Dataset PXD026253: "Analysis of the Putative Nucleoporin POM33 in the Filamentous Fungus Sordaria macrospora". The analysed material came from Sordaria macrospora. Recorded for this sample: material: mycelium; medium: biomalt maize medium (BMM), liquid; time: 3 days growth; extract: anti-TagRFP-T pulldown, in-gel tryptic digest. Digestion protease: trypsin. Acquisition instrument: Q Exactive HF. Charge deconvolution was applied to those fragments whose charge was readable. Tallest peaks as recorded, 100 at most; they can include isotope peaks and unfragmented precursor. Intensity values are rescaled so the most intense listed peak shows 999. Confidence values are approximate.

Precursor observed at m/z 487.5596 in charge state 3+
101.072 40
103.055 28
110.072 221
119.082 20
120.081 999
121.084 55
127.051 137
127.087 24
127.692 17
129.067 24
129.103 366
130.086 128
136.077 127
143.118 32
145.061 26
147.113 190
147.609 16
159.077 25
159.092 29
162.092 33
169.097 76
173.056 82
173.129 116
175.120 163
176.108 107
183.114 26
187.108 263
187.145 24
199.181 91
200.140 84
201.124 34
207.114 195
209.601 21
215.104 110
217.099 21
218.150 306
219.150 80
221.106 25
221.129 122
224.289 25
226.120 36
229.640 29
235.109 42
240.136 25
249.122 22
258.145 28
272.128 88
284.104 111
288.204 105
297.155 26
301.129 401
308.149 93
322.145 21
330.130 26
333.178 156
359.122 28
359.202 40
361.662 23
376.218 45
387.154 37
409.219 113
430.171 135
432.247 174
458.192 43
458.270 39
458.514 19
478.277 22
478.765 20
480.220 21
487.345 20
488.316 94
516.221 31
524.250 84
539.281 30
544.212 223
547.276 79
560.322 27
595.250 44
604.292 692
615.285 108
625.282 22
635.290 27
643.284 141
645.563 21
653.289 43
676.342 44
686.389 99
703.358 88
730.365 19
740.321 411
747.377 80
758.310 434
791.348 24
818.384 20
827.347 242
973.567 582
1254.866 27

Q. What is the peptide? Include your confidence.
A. YHEGGVDVGDVDAK 0.99

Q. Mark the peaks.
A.
- imm. H, 110.07
- y1-H2O, 129.10
- y1-NH3, 130.09
- imm. Y, 136.08
- y1, 147.11
- y2-H2O, 200.14
- y2-NH3, 201.12
- y2, 218.15
- b2, 301.13
- b6++, 322.15
- internal DVD, 330.13
- y3, 333.18
- internal DVGD, 387.15
- b3, 430.17
- y4, 432.25
- a5, 516.22
- b5, 544.21
- y5, 547.28
- y6, 604.29
- a6, 615.29
- b6-H2O, 625.28
- b6, 643.28
- y7, 703.36
- b7, 758.31
- y8, 818.38

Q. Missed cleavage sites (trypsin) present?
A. None.

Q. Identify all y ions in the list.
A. y1, y2, y3, y4, y5, y6, y7 and y8.

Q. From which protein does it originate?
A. ATP citrate synthase (acl2, A0A8S8ZNP2), residues 154 to 167.

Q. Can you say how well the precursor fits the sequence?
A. The expected m/z is 487.5599, making the error -0.7 ppm.